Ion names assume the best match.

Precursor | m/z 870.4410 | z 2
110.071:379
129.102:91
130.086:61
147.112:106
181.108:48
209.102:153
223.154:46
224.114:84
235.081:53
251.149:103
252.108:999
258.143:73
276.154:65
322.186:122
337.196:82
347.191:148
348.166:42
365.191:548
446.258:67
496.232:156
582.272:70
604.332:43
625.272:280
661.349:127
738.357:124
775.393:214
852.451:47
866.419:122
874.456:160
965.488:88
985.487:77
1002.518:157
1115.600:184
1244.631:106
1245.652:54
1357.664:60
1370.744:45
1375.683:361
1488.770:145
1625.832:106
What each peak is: 147.11 [y1 +K]; 276.15 [y2 +E]; 347.19 [y3 +A]; 446.26 [y4 +V]; 604.33 [y6 +GT]; 661.35 [y7 +G]; 775.39 [y8 +N]; 874.46 [y9 +V]; 1002.52 [y10 +Q]; 1115.60 [y11 +I]; 1244.63 [y12 +E]; 1375.68 [y13 +M]; 1488.77 [y14 +L]; 1625.83 [y15 +H]; 252.11 [b2 +(+43.01)-AH]; 365.19 [b3 +L]; 496.23 [b4 +M]; 625.27 [b5 +E]; 738.36 [b6 +I]; 866.42 [b7 +Q]; 965.49 [b8 +V]; 129.10 [y1-H2O]; 130.09 [y1-NH3]; 258.14 [y2-H2O]; 985.49 [y10-NH3]; 1357.66 [y13-H2O]; 224.11 [a2]; 337.20 [a3]; 223.15 [internal HL-CO]; 251.15 [internal HL]; 110.07 [imm(H)]
Assignment: (+43.01)-AHLMEIQVNGGTVAEK (90%)
Calculated mass: 1738.8672 Da
Explained intensity: 89%
Bond coverage: 14 of 15
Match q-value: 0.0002

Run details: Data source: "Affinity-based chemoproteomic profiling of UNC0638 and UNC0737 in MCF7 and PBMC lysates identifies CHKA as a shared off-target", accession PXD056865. Sample: Homo sapiens. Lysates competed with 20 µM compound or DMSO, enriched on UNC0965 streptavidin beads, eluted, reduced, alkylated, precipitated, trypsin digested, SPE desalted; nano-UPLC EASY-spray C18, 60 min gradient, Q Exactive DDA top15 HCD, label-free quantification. Sample conditions: strain: peripheral blood mononuclear cells; material: whole cell lysate; extract: affinity pull-down on immobilised UNC0965 (biotinylated UNC0638). The enzyme used for digestion was trypsin. Spectra from Q Exactive. Fragment peaks have been charge-reduced to 1+ wherever their charge could be determined.